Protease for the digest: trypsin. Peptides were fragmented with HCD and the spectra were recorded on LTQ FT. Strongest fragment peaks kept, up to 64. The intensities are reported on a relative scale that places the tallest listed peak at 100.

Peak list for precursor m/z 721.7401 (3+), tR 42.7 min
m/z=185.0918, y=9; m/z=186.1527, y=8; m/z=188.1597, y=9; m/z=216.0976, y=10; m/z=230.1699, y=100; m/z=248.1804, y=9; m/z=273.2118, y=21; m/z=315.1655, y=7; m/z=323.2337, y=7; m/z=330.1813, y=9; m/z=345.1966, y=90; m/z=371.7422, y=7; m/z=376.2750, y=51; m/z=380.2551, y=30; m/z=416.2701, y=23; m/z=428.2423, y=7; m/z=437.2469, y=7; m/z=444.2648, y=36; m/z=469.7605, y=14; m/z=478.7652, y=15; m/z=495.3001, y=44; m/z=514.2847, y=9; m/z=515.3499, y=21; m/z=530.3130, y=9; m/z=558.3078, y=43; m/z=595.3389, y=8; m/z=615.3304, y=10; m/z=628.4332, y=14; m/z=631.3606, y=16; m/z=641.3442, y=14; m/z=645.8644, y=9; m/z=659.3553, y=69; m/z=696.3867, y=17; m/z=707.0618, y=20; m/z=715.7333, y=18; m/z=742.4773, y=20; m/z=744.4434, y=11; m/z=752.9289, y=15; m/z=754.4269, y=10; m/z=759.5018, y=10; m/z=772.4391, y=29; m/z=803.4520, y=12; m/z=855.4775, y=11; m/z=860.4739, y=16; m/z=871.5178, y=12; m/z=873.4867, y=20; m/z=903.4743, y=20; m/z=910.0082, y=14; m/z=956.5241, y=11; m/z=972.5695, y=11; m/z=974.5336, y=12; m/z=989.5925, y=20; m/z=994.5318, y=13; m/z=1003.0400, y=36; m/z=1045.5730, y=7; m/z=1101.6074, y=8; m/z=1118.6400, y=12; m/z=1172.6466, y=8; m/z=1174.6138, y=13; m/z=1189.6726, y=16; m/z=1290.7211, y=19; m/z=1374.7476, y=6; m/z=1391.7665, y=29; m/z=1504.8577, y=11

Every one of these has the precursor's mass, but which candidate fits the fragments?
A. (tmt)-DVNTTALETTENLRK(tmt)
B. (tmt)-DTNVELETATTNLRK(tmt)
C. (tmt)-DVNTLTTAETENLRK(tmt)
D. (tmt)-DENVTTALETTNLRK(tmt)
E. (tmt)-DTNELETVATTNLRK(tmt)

C; (tmt)-DVNTLTTAETENLRK(tmt). The b and y ion matches total 16 for A, 9 for B, 27 for C, 6 for D and 6 for E.

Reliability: high
Ions assigned: 376.28: y1 +K(tmt), 323.23: y3++ +LR, 759.50: y4 +N, 380.26: y4++, 989.59: y6 +TE, 495.30: y6++, 1118.64: y7 +E, 1189.67: y8 +A, 595.34: y8++, 1290.72: y9 +T, 645.86: y9++, 1391.77: y10 +T, 696.39: y10++, 1504.86: y11 +L, 752.93: y11++, 803.45: y12++ +T, 860.47: y13++ +N, 910.01: y14++ +V, 345.20: b1 +(tmt)-D, 444.26: b2 +V, 558.31: b3 +N, 659.36: b4 +T, 772.44: b5 +L, 873.49: b6 +T, 974.53: b7 +T, 1045.57: b8 +A, 1174.61: b9 +E, 515.35: y2-NH3, 628.43: y3-NH3, 742.48: y4-NH3, 371.74: y4-NH3++, 871.52: y5-NH3, 972.57: y6-NH3, 1101.61: y7-NH3, 1172.65: y8-NH3, 1374.75: y10-NH3, 641.34: b4-H2O, 754.43: b5-H2O, 855.48: b6-H2O, 956.52: b7-H2O, 416.27: a2, 530.31: a3, 631.36: a4, 744.44: a5, 715.73: parent-H2O+++, 216.10: NT internal, 315.17: VNT internal, 230.17: intact tag